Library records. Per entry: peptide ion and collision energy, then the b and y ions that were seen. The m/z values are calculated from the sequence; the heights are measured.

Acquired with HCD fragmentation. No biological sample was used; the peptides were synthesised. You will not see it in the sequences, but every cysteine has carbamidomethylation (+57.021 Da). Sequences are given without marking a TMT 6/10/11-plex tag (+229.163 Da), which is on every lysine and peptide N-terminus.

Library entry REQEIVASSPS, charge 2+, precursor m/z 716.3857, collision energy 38
[1229.669 13] [b(9)]
[1055.605 9] [b(7)]
[984.568 6] [b(6)]
[772.415 12] [b(4)]
[615.338 13] [b(9)^2+]
[571.822 21] [b(8)^2+]
[528.306 43] [b(7)^2+]
[492.787 35] [b(6)^2+]
[443.253 19] [b(5)^2+]
[290.135 12] [y(3)]
[203.103 100] [y(2)]

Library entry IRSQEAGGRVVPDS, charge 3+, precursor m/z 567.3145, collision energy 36
[986.490 7] [y(10)]
[857.448 22] [y(9)]
[797.947 7] [b(13)^2+]
[786.410 22] [y(8)]
[729.389 7] [y(7)]
[691.907 7] [b(11)^2+]
[642.373 4] [b(10)^2+]
[592.839 7] [b(9)^2+]
[586.387 11] [b(3)]
[514.788 7] [b(8)^2+]
[486.277 4] [b(7)^2+]
[457.766 11] [b(6)^2+]
[422.248 33] [b(5)^2+]
[417.198 4] [y(4)]
[357.727 7] [b(4)^2+]
[343.254 4] [b(1)]
[318.130 100] [y(3)]
[293.697 11] [b(3)^2+]
[250.181 15] [b(2)^2+]
[221.077 4] [y(2)]
[106.050 7] [y(1)]

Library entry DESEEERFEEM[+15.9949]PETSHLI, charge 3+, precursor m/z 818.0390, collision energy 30
[1104.465 16] [b(16)^2+]
[1035.936 100] [b(15)^2+]
[992.420 46] [b(14)^2+]
[989.939 21] [y(16)^2+]
[948.400 5] [b(6)]
[946.423 7] [y(15)^2+]
[941.896 31] [b(13)^2+]
[877.375 5] [b(12)^2+]
[828.848 89] [b(11)^2+]
[819.357 25] [b(5)]
[755.331 49] [b(10)^2+]
[690.809 19] [b(9)^2+]
[690.314 11] [b(4)]
[552.754 9] [b(7)^2+]
[474.240 8] [b(2)]
[469.277 6] [y(4)]
[382.245 20] [y(3)]
[345.197 16] [b(1)]
[245.186 13] [y(2)]
[132.102 2] [y(1)]